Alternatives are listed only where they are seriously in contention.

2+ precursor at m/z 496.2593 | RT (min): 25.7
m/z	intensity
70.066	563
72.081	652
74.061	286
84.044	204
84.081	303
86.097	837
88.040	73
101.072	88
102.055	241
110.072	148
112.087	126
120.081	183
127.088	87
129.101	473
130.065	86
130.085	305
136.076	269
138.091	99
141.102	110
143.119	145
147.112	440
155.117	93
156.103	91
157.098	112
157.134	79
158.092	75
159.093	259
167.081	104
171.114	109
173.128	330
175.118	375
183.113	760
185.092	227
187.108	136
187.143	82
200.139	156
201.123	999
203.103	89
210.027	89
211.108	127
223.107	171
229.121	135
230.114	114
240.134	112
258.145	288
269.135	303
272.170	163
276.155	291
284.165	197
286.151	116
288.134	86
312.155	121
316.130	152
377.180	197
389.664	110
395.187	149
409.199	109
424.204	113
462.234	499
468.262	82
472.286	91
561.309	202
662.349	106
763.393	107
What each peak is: 147.112 is y1; 276.155 is y2; 462.234 is y3; 662.349 is y5; 763.393 is y6; 129.101 is y1-H2O; 130.085 is y1-NH3; 258.145 is y2-H2O; 211.108 is b2-H2O; 312.155 is b3-H2O; 102.055 is a1; 201.123 is a2; 72.081 is immonium V; 74.061 is immonium T; 84.044 is immonium E-H2O; 84.081 is immonium K-NH3; 159.093 is immonium W
Sequence: EVTTVWEK
Match confidence: 0.99
PTMs: none
Formula: C45H70N10O15
Precursor error: +1.8 ppm
Bonds covered: 5 of 7
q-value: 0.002
Source protein: TBC1 domain family member 1 (Tbc1d1, Q60949)
Taxon: Mus musculus
Order not fixed by the main ion series: E1-V2, T4-V5

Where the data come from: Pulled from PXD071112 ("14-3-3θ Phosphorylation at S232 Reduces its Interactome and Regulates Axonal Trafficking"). The sample comes from Mus musculus. Experimental condition: material: cerebral cortex; genotype: 14-3-3θ S232A knock-in; sex: male; time: 3 months of age; extract: anti-14-3-3θ immunoprecipitation. Cleaved with trypsin. Instrument: LTQ Orbitrap Velos; fragmentation: HCD.